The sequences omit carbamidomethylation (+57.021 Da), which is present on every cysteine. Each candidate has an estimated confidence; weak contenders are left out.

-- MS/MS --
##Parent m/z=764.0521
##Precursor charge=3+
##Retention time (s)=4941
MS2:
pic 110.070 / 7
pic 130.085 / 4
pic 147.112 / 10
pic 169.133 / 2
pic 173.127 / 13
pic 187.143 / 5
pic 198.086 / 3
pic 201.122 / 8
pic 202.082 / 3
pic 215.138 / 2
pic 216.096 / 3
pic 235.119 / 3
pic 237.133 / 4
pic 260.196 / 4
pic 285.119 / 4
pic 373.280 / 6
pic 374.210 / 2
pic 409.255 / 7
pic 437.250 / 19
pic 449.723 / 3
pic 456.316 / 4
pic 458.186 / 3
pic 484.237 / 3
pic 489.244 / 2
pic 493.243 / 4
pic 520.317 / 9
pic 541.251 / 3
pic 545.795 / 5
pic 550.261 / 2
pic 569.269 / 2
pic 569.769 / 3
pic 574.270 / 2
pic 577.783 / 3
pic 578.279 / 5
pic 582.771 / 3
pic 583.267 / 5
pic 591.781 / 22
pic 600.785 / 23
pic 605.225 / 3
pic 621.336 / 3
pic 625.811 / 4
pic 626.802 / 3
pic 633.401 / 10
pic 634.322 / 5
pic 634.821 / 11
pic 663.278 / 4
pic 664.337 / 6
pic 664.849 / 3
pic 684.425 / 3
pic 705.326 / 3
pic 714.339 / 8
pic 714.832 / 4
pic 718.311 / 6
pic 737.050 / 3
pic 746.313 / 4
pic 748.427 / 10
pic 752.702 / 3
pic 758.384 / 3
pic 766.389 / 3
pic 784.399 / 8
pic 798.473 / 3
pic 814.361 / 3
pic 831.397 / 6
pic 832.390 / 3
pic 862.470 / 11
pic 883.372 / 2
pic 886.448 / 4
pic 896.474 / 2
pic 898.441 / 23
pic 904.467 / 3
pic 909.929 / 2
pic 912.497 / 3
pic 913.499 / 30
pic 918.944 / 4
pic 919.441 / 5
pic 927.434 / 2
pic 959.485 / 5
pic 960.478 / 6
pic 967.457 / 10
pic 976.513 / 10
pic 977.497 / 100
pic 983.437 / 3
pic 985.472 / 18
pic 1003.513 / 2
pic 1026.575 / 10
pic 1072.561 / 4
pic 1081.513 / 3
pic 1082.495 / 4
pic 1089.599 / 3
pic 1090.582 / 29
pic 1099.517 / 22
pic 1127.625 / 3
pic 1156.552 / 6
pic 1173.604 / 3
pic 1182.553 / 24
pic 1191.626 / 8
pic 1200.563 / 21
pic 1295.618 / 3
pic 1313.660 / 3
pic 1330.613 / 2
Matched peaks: y1 = 147.112, y10 = 1200.563, y10++ = 600.785, y11 = 1313.660, b5 = 621.336, b8 = 977.497, b8++ = 489.244, b9 = 1090.582, b9++ = 545.795, y1-NH3 = 130.085, y10-H2O = 1182.553, y10-H2O++ = 591.781, b8-H2O = 959.485, b8-NH3 = 960.478, b9-H2O = 1072.561, prec-NH3+++ = 758.384
Proposed peptides:
#1 [+42.0106]-SYIKSNLELYQQYTAMAPK 0.30
Neutral mass: 2289.134 Da

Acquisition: This one is from Homo sapiens. Sample conditions: strain: HEK293T; material: cells; genotype: overexpression of FLAG-tagged LARS; extract: anti-FLAG affinity purification, in-gel digest of LARS band. Digested with trypsin. Instrument used: Orbitrap Eclipse.